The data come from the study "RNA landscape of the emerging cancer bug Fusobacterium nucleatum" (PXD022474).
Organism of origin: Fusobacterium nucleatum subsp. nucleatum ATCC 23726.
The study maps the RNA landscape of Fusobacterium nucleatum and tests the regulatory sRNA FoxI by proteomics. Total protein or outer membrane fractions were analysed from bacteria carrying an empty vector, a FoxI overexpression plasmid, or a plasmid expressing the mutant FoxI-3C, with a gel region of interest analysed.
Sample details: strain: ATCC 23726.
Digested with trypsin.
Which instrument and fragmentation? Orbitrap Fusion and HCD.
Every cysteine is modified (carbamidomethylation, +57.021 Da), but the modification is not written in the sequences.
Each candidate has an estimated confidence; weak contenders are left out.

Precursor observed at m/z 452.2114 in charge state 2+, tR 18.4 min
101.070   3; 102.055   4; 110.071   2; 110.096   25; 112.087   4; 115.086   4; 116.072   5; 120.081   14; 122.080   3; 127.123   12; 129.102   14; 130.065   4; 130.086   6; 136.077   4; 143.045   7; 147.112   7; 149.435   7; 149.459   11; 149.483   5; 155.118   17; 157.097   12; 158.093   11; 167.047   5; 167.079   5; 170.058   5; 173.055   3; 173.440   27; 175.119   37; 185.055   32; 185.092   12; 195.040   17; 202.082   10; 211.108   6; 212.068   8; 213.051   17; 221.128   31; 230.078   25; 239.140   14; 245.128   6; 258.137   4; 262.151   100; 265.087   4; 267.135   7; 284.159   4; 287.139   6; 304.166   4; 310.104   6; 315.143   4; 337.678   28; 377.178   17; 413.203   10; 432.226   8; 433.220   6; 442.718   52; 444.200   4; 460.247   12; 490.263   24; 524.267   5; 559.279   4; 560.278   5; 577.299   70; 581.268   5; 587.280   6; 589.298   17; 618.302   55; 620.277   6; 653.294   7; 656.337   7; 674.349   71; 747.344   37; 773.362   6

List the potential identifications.
DNPSLDSR
Probability correct: 0.99
Next best: none

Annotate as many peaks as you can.
112.087  R-NH3 immonium
157.097  internal PS-CO
158.093  y1-NH3
175.119  y1
185.092  internal PS
202.082  a2
212.068  b2-H2O
213.051  b2-NH3
230.078  b2
245.128  y2-NH3
262.151  y2
310.104  b3-NH3
337.678  y6^2
377.178  y3
413.203  internal PSLD
490.263  y4
559.279  y5-H2O
577.299  y5
656.337  y6-H2O
674.349  y6

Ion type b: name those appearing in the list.
b2.

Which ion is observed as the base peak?
m/z 262.151 corresponds to y2, i.e. the last 2 residues (SR), charge 1+.

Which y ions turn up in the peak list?
y1, y2, y3, y4, y5 and y6.

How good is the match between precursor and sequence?
m/z (calc) = 452.2120; error = -1.2 ppm.